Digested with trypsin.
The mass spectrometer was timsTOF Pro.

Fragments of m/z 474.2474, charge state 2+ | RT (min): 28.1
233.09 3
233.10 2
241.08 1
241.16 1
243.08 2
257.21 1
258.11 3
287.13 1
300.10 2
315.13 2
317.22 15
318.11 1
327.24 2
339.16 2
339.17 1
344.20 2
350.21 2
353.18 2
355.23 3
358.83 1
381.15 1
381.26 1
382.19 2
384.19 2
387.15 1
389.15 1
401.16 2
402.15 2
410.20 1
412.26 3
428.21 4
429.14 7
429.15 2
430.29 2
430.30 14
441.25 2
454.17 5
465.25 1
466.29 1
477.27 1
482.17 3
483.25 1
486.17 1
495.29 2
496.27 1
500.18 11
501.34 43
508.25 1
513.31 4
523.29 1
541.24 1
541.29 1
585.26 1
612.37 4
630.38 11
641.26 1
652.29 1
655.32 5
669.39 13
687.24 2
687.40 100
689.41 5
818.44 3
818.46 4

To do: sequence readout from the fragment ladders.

From precursor m/z 474.2474 and charge 2+, the neutral mass comes to 946.480 Da.

y-ion series, C-terminus onward, starting at 19.018 (water plus a proton):
y(n) 317.22: +298.20 = an unread stretch
y(n) 430.30: +113.08 = L/I
y(n) 501.34: +71.04 = A
y(n) 630.38: +129.04 = E
y(n) 687.40: +57.02 = G
y(n) 818.44: +131.04 = M
Delta (MH+ - last y): 129.05 = E

So far the sequence reads EMGEAL<gap 298.20>, with masses in place of the unread parts. L stands for leucine or isoleucine, which have the same mass.

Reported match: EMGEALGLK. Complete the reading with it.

Gap 298.20 -> GLK (298.200)
Peptide mass: 946.479 Da (calculated).

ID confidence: 99%
Peaks accounted for:
  317.22 y3
  430.30 y4
  501.34 y5
  630.38 y6
  687.40 y7
  344.20 y7 2+
  818.44 y8
  318.11 b3
  612.37 y6-H2O
  669.39 y7-H2O
  243.08 b2-H2O
  300.10 b3-H2O
  429.14 b4-H2O
  500.18 b5-H2O
  233.09 a2
  258.11 int. GEA
  355.23 int. ALGL
  389.15 int. MGEA